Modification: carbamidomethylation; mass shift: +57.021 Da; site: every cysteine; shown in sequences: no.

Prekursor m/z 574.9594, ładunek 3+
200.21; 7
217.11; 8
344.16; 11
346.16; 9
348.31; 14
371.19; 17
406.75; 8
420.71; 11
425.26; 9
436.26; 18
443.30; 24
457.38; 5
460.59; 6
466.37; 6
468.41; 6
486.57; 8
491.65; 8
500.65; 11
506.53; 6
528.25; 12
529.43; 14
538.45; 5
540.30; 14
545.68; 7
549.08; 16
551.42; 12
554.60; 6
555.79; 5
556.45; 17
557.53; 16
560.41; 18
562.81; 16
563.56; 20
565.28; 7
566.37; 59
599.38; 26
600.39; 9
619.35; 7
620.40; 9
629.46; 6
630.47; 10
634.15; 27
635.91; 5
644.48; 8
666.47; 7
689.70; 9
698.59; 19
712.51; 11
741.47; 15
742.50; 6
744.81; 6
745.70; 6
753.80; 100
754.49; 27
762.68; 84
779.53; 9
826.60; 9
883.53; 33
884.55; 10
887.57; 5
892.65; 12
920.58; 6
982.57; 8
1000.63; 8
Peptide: AKQEFHVGNLYFNR
Match confidence: secure
Alternatives: none close
Mods: none
Elemental formula: C79H115N23O21
Mass error: -4.3 ppm
Intensity explained: 39%
Backbone bonds with an ion: 9 of 13
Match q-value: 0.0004
Peak labels: y12++ = 762.68, y7 = 883.53, y10++ = 634.15, y4 = 599.38, y11++ = 698.59, y3 = 436.26, y9++ = 560.41, b6++ = 371.19, b10++ = 562.81, b6 = 741.47, b7++ = 420.71, y5 = 712.51, y7 isotope = 884.55, y6 or y13++ = 826.60, y4 isotope = 600.39, b11++ = 644.48, y8 = 982.57, b2 = 200.21, b6 isotope = 742.50, b9++ = 506.53, b4 = 457.38

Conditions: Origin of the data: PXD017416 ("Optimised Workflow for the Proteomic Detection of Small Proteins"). The biological source of the sample is Bacillus subtilis subsp. subtilis str. 168. Sample conditions: strain: 168 trp+; material: cells (intracellular proteins); extract: Arg-C digest; method: LTQ Orbitrap Elite, CID. Ion dissociation was performed by CID. MS2 resolution: low (0.5 m/z tolerance).